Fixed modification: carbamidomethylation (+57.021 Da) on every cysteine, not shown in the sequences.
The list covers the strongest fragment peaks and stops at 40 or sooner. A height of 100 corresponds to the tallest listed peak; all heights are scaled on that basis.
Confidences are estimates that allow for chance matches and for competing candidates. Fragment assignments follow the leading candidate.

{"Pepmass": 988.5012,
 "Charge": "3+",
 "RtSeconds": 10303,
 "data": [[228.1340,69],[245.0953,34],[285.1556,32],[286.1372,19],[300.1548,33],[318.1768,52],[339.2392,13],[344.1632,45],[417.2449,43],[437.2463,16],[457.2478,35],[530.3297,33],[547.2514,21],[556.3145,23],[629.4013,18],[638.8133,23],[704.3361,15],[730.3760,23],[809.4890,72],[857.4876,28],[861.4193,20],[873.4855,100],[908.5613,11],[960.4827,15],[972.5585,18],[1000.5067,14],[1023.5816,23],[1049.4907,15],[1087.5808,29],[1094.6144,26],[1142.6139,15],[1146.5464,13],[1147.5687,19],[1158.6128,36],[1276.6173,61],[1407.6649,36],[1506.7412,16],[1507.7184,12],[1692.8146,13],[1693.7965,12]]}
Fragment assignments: b2 228.1340 | PM(ox) internal 245.0953 | b3 285.1556 | VGE internal 286.1372 | GEI internal 300.1548 | y3 318.1768 | PLK internal 339.2392 | VPM(ox) internal 344.1632 | y4 417.2449 | y8++ 437.2463 | PM(ox)VL internal 457.2478 | y5 530.3297 | b5 547.2514 | PM(ox)VLV internal 556.3145 | y6 629.4013 | b11++ 638.8133 | b12++ 704.3361 | PLKDFE internal 730.3760 | y8-CH4SO 809.4890 | y8 873.4855 | y9-CH4SO 908.5613 | y9 972.5585 | b9 1000.5067 | y10-CH4SO 1023.5816 | y10 1087.5808 | y11-CH4SO 1094.6144 | b10 1147.5687 | y11 1158.6128 | b11 1276.6173 | b12 1407.6649 | b13 1506.7412
Sequences that fit:
1) NLGFDPLKDFEMVGEIADVPM(ox)VLVGNK (prob. 99%)
Error: -0.1 ppm
Explained intensity: 88%
Backbone bonds with an ion: 16 of 26
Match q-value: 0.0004
Protein: Extra-cytoplasmic Solute Receptor (bug, Q1LS60)
Species: Cupriavidus metallidurans
Stretches of unproven order: N1-L2, F4-D5, P6-D9, G14-I16, P20-M21, G25-K27

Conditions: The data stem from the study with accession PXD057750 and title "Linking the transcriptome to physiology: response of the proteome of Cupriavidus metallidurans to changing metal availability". The sample analysed here came from Cupriavidus metallidurans CH34. Conditions of this sample: medium: Tris-buffered mineral salt medium with sodium gluconate. The peptides come from proteins digested with trypsin. The peptide ions were fragmented by HCD; the mass spectrometer was Orbitrap Exploris 480.